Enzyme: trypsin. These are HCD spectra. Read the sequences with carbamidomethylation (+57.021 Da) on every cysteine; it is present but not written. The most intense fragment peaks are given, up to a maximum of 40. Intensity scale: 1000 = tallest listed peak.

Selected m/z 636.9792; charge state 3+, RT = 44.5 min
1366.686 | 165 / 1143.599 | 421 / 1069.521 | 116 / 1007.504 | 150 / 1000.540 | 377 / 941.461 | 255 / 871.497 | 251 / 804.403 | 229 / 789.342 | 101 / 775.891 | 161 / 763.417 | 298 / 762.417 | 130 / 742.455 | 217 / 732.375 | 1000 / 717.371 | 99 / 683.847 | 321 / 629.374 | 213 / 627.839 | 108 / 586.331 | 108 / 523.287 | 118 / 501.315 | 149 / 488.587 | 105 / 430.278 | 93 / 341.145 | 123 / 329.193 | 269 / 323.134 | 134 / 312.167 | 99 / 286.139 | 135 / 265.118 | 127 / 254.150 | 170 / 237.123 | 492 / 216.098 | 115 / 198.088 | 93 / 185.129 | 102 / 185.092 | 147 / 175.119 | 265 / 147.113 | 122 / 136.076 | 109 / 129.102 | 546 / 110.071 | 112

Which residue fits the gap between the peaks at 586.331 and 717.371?
The gap is 131.040, which matches methionine (M), residue mass 131.040.

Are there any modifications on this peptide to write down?
No modifications to list.

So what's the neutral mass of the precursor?
Mass (neutral) 1907.916 Da, computed as (m/z − 1.00728) × 3.

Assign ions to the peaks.
ion	m/z
y1 +R	175.119
y3 +PG	329.193
y6 +SAV	586.331
y7 +M	717.371
y8 +S	804.403
y9 +H	941.461
y10 +Q	1069.521
y13 +PSL	1366.686
y13++	683.847
y14++ +P	732.375
y15++ +S	775.891
y3-NH3	312.167
b3-H2O	341.145
int VPG	254.150
int PPSLQ	523.287
H immonium	110.071

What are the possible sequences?
1) ETQSPPSLQHSMSAVPGR | 99%

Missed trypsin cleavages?
Missed sites: 0.

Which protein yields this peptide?
Serine/threonine-protein kinase WNK3 (WNK3, Q9BYP7), residues 883 to 900.

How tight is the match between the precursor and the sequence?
-0.1 ppm, based on a calculated m/z of 636.9793.